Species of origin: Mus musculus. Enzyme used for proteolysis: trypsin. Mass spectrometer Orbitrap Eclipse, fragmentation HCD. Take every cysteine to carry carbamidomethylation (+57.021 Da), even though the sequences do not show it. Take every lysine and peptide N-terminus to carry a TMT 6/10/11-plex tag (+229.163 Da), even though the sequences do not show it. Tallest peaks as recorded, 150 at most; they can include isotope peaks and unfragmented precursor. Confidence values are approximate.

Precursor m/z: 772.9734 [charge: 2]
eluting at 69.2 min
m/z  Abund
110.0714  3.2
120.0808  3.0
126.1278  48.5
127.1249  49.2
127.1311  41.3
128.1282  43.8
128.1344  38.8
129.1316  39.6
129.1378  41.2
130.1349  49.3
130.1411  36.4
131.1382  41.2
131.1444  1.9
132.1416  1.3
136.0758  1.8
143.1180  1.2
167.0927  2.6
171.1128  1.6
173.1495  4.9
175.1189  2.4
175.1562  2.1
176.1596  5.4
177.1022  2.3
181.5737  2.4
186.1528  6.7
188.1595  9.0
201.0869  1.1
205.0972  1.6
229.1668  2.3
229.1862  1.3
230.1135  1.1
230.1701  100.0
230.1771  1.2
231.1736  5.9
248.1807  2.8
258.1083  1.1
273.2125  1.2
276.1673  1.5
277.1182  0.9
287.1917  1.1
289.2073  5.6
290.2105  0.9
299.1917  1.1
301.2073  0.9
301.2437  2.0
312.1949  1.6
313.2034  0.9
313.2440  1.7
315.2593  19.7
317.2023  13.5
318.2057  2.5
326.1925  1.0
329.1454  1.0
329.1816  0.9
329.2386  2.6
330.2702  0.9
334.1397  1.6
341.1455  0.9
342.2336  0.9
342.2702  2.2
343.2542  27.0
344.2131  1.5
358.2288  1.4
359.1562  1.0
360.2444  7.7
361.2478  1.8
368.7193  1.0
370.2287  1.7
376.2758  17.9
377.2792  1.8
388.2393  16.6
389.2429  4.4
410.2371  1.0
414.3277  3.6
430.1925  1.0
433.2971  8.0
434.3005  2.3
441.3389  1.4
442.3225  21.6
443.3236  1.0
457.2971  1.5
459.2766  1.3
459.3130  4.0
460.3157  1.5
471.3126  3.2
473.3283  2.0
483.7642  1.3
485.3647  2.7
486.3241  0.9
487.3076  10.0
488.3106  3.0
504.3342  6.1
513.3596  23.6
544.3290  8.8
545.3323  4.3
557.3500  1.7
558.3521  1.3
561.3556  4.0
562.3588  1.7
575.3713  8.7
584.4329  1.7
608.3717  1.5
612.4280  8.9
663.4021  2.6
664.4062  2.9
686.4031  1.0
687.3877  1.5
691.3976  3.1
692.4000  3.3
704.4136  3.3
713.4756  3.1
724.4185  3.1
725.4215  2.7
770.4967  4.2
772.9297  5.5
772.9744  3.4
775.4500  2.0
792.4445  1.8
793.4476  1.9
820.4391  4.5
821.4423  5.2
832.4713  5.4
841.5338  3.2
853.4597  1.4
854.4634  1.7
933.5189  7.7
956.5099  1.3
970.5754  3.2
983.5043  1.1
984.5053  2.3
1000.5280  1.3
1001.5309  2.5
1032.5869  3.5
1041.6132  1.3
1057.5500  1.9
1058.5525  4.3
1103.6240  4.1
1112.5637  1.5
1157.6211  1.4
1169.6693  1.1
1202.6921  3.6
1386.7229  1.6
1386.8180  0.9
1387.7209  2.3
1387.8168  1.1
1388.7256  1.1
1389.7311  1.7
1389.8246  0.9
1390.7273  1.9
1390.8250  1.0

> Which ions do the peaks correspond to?
y1 376.2758, y2 504.3342, y3 575.3713, y4 704.4136, y5 775.4500, y6 832.4713, y7 933.5189, y8 1032.5869, y9 1103.6240, y10 1202.6921, b1 343.2542, b2 442.3225, b3 513.3596, b4 612.4280, b5 713.4756, b6 770.4967, b7 841.5338, b8 970.5754, b9 1041.6132, b10 1169.6693, y2-H2O 486.3241, y2-NH3 487.3076, y4-H2O 686.4031, y4-NH3 687.3877, a1 315.2593, a2 414.3277, a3 485.3647, a4 584.4329, precursor++ 772.9744, internal TGA 230.1135, internal GAE 258.1083, internal EAQ 329.1454, internal AVTG 329.1816, internal TGAE 359.1562, cleaved tag 230.1701, reporter 126.1278, reporter 127.1249, reporter 127.1311, reporter 128.1282, reporter 128.1344, reporter 129.1316, reporter 129.1378, reporter 130.1349, reporter 130.1411, reporter 131.1382, reporter 131.1444, reporter 13C 132.1416, cleaved tag 13C 231.1736, y1 13C 377.2792, b2 13C 443.3236, y2-NH3 13C 488.3106

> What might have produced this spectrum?
IVAVTGAEAQK, firm
Probable second peptide in the scan: SAVGFEYQGK, 2+, precursor 772.43. Ions: b2 388.2393, y2 433.2971, b4 544.3290, y3 561.3556, b5 691.3976, y4 724.4185, b6 820.4391, y5 853.4597, b7 983.5043, y6 1000.5280, y7 1057.5500